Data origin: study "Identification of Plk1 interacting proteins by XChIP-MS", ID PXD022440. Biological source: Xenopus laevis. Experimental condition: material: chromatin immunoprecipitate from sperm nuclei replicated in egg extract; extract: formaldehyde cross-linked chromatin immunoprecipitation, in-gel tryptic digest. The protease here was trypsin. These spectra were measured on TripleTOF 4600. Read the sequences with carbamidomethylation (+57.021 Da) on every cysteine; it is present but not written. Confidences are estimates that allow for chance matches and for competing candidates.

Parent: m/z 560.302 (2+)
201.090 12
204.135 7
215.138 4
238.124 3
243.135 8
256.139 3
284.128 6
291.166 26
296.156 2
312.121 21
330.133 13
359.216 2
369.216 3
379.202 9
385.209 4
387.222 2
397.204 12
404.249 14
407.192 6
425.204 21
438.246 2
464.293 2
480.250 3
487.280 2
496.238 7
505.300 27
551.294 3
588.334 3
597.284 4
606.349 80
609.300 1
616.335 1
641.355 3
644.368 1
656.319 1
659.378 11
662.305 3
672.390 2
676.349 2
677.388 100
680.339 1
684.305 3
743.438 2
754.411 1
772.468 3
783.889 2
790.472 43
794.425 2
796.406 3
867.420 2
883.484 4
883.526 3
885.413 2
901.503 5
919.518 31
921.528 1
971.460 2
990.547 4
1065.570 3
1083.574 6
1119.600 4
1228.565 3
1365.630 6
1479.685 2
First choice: EAELATTLSGK
Estimated confidence: almost certain, 99%
Other candidates: nothing close
Mods: none
Formula: C47H82N12O19
Calculated mass: 1118.5819 Da
Intensity explained: 80%
Bonds covered: 9 of 10
Order not shown by the fragments: G10-K11
Labelled peaks:
- b2, 201.09
- y2, 204.14
- internal TL, 215.14
- internal EL, 243.14
- y3, 291.17
- b3-18, 312.12
- b3, 330.13
- internal AELA, 385.21
- y4-17, 387.22
- y4, 404.25
- b4-18, 425.20
- y5-18, 487.28
- b5-18, 496.24
- y5, 505.30
- precursor-18^2, 551.29
- y6-18, 588.33
- b6-18, 597.28
- y6, 606.35
- y7-18, 659.38
- y7, 677.39
- y8-18, 772.47
- y8, 790.47
- y9-18, 901.50
- y9, 919.52
- y10, 990.55
- precursor, 1119.60